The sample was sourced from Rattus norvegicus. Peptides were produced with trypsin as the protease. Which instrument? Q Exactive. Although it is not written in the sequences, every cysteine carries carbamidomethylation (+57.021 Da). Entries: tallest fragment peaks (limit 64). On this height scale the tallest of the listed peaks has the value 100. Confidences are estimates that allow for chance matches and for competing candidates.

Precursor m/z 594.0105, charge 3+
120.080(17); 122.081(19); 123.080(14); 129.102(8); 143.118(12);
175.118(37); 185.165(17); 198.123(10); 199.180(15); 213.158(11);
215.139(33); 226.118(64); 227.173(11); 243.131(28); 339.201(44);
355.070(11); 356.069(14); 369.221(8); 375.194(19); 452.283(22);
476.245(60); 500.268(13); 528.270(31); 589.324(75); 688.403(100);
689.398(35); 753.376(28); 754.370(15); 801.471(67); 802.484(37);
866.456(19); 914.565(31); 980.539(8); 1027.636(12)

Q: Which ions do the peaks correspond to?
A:
175.118	y1
375.194	y3
476.245	y4
589.324	y5
688.403	y6
801.471	y7
914.565	y8
1027.636	y9
243.131	b2
528.270	b5
753.376	b7
866.456	b8
215.139	a2
500.268	a5
185.165	int IV-CO
198.123	int PQ-CO
199.180	int LL-CO
213.158	int IV
226.118	int PQ
227.173	int LL
339.201	int PQL
452.283	int PQLL

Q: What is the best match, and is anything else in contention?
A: IEEGVPQLLIVLTAER (confidence 99%)